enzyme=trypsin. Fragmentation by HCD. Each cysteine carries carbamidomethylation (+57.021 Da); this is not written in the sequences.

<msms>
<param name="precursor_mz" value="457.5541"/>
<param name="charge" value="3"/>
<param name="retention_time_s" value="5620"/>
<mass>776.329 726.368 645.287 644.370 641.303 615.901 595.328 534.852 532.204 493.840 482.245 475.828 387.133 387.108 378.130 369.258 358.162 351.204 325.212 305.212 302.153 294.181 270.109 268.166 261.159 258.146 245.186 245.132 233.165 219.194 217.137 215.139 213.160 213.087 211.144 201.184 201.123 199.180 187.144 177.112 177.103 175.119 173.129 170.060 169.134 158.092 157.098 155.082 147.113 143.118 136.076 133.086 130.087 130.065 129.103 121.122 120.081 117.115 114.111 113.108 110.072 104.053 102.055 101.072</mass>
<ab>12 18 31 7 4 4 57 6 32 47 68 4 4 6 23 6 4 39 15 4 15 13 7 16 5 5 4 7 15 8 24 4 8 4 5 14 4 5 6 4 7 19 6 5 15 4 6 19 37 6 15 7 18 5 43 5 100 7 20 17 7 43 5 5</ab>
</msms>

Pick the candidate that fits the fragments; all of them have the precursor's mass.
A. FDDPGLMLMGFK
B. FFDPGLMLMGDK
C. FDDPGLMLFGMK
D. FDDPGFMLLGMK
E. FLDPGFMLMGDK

The peptide is FDDPGLMLMGFK (A). How many b and y ions does each candidate match? 10 for A, 1 for B, 8 for C, 3 for D and 2 for E.

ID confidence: confident
Annotation: 147.113 y1, 294.181 y2, 351.204 y3, 482.245 y4, 595.328 y5, 726.368 y6, 378.130 b3, 532.204 b5, 645.287 b6, 776.329 b7, 129.103 y1-H2O, 130.087 y1-NH3, 155.082 internal PG, 213.087 internal DP, 217.137 internal LM-CO, 245.132 internal LM, 268.166 internal PGL, 270.109 internal DPG, 302.153 internal GLM, 104.053 Imm-M, 120.081 Imm-F